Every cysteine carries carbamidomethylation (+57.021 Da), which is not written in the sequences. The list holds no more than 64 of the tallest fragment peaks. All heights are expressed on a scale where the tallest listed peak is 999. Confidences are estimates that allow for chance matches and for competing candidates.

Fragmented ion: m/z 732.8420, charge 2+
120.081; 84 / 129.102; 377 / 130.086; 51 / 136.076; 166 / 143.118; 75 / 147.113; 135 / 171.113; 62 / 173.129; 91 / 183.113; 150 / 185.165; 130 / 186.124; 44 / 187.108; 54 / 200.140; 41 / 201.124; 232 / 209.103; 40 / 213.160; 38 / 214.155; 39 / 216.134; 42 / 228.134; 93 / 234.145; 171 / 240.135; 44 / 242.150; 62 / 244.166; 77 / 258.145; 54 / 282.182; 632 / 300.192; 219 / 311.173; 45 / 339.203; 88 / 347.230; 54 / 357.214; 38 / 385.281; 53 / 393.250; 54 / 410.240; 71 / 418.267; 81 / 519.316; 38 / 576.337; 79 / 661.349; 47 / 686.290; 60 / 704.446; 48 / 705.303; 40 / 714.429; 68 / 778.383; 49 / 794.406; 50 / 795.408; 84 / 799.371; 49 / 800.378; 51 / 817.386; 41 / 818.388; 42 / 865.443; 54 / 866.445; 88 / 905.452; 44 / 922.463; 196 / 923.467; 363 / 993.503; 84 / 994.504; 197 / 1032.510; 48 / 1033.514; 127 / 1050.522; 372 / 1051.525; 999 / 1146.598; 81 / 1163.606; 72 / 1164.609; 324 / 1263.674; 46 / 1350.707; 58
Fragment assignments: none
Possible identities: unassigned

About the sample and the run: This sample is of Borreliella burgdorferi origin. Sample details: run type: fraction series; strain: B31-5A4; extract: total proteome, high pH reversed-phase fractionation; fraction: fraction 1.